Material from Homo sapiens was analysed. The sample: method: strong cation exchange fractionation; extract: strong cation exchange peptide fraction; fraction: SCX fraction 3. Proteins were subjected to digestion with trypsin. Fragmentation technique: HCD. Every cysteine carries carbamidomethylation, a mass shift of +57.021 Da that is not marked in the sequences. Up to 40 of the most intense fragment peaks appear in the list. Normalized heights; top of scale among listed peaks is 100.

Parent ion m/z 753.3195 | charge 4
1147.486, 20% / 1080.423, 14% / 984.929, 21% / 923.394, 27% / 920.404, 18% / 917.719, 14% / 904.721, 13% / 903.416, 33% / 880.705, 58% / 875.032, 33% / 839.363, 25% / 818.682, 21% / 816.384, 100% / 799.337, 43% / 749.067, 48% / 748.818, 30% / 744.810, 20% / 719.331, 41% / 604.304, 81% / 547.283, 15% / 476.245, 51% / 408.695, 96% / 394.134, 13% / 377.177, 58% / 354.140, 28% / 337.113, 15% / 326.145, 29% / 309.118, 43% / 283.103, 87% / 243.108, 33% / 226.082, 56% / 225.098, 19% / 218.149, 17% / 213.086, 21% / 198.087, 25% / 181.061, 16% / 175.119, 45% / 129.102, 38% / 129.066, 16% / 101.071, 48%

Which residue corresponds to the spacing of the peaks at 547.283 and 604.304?
The interval measures 57.021 and matches glycine (G), residue mass 57.021.

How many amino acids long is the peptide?
28 amino acid residues.

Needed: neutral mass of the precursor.
Taking the proton mass 1.00728 off the m/z and then multiplying by 4 gives 3009.249 Da.

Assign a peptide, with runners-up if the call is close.
QNGAGEDNQQENKPSHEDESPDGAVSDR (confidence 0.99)

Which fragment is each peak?
816.384 y8 | 408.695 y8++ | 283.103 b3-NH3 | 604.304 y6 | 377.177 y3 | 880.705 y24+++ | 226.082 b2-NH3 | 476.245 y4 | 749.067 prec-NH3++++ | 101.071 a1 | 175.119 y1 | 799.337 b15++ | 719.331 y7 | 243.108 b2 | 903.416 y9 | 748.818 prec-H2O++++ | 354.140 b4-NH3 | 923.394 y26+++ | 213.086 internal PD | 984.929 y18++ | 818.682 y22+++ | 1147.486 y11 | 225.098 b2-H2O | 920.404 y17++ | 129.066 internal GA | 547.283 y5

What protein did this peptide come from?
Zinc finger protein 532 (ZNF532, Q9HCE3), residues 1237 to 1264.

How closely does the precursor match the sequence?
Using the theoretical m/z of 753.3215, one obtains an error of -2.6 ppm.

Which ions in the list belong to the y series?
y1, y3, y4, y5, y6, y7, y8, y9, y11, y17, y18, y22, y24 and y26.